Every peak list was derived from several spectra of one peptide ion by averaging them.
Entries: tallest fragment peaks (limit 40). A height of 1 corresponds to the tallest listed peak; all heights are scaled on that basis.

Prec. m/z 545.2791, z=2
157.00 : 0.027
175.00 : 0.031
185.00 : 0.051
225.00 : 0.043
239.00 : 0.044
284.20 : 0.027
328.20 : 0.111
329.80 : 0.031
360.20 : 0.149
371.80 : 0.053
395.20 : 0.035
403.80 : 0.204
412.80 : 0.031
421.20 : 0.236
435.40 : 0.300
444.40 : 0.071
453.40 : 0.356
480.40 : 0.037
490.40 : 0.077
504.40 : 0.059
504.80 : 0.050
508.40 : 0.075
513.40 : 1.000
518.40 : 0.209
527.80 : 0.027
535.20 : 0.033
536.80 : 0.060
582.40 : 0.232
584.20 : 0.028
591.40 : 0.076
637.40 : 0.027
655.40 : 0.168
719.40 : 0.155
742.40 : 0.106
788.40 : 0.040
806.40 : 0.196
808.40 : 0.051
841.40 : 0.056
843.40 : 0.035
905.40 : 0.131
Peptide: AIVSHM[+15.9949]PYR (almost certain)
Chemical formula: C48H76N14O13S | Theoretical neutral mass: 1088.5437 Da | Intensity explained: 50% | Cleavages seen: 6 of 8
Assignments: 175.00 [y1], 185.00 [b2], 284.20 [b3], 328.20 [b6 2+], 360.20 [y5 2+], 403.80 [y6 2+], 435.40 [y3], 453.40 [y7 2+], 480.40 [a5], 490.40 [b5-H2O], 508.40 [b5], 582.40 [y4], 637.40 [b6-H2O], 655.40 [b6], 719.40 [y5], 788.40 [y6-H2O], 806.40 [y6], 905.40 [y7]

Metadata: The sample was sourced from Danio rerio. Peptides were fragmented with CID. The fragment scans are low resolution (about ±0.5 m/z).